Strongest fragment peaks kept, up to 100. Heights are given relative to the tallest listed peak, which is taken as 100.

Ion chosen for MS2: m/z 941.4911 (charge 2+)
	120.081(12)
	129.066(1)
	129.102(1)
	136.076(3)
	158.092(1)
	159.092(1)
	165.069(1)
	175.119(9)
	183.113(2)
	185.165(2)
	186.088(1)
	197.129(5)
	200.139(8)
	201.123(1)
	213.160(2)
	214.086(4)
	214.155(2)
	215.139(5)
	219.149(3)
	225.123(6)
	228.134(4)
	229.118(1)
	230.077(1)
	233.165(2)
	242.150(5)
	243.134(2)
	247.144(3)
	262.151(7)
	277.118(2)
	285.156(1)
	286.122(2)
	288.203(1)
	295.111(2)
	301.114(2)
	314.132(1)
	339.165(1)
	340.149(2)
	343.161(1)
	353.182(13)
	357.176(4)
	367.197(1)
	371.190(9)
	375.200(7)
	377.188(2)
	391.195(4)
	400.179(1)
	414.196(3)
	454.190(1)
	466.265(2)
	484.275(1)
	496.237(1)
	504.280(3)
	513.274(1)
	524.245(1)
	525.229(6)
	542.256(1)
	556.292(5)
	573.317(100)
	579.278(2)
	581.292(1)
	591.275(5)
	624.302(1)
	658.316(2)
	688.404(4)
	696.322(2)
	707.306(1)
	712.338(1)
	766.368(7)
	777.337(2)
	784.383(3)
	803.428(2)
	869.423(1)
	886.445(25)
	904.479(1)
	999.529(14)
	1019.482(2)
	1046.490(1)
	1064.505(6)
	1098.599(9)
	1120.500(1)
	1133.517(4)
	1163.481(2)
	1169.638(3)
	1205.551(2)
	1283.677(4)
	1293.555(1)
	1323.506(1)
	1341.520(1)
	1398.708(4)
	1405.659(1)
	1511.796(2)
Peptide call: EIQLDNAVLPTDPGMIR
Assignment confidence: 0.99
Calculated mass: 1880.9666 Da
Precursor mass error: +0.6 ppm
Matched intensity: 65%
Neutral mass: 1880.968 Da
Fragment annotation: 175.119 y1; 288.203 y2; 573.317 y5; 886.445 y8; 999.529 y9; 1098.599 y10; 1169.638 y11; 1283.677 y12; 1398.708 y13; 1511.796 y14; 243.134 b2; 371.190 b3; 484.275 b4; 784.383 b7; 158.092 y1-NH3; 556.292 y5-NH3; 869.423 y8-NH3; 225.123 b2-H2O; 353.182 b3-H2O; 466.265 b4-H2O; 581.292 b5-H2O; 696.322 b6-NH3; 766.368 b7-H2O; 215.139 a2; 185.165 internal-VL-CO; 186.088 internal-NA; 201.123 internal-LD-CO; 213.160 internal-VL; 214.155 internal-IQ-CO; 229.118 internal-LD; 230.077 internal-DN; 242.150 internal-IQ; 285.156 internal-NAV; 286.122 internal-PGM; 301.114 internal-DNA; 314.132 internal-PTD; 343.161 internal-LDN; 357.176 internal-QLD; 400.179 internal-DNAV; 414.196 internal-LDNA

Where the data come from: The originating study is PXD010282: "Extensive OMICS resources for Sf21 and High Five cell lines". Organisms in this study: Spodoptera frugiperda and Trichoplusia ni. Sample conditions: strain: Sf21; material: cells; extract: tryptic peptides, high pH reversed-phase prefractionated; method: MaxQuant Andromeda peak list, HCD FTMS. Protease: trypsin. Processing: isotope clusters collapsed and converted to charge 1; other peaks left as measured.